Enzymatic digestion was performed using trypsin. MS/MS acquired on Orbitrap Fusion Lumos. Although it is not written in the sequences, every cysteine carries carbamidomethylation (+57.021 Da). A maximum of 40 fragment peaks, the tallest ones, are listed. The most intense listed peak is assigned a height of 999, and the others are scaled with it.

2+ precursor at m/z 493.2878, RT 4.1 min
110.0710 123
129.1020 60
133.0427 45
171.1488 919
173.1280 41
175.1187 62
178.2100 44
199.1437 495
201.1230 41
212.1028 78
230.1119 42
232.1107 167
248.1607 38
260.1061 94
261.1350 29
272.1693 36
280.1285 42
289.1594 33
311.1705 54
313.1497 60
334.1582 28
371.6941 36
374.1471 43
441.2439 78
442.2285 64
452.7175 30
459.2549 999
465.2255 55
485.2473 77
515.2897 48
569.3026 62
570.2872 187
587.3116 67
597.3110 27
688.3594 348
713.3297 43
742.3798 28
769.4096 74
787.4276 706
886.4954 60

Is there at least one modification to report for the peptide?
None to report.

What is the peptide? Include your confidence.
VVVTQPNTK
Conf.: confident, 99%

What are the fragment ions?
y4 at 459.25, a2 at 171.15, y7 at 787.43, b2 at 199.14, y6 at 688.36, y5-17 at 570.29, y4-18 at 441.24, internal-PN at 212.10, y7-18 at 769.41, y5 at 587.31, y4-17 at 442.23, y5-18 at 569.30, y8 at 886.50, internal-PNT at 313.15, y1-18 at 129.10, internal-TQ at 230.11, internal-VT at 201.12, internal-VT-28 at 173.13, y2 at 248.16

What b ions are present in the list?
b2.

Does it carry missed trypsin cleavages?
Missed cleavages: none.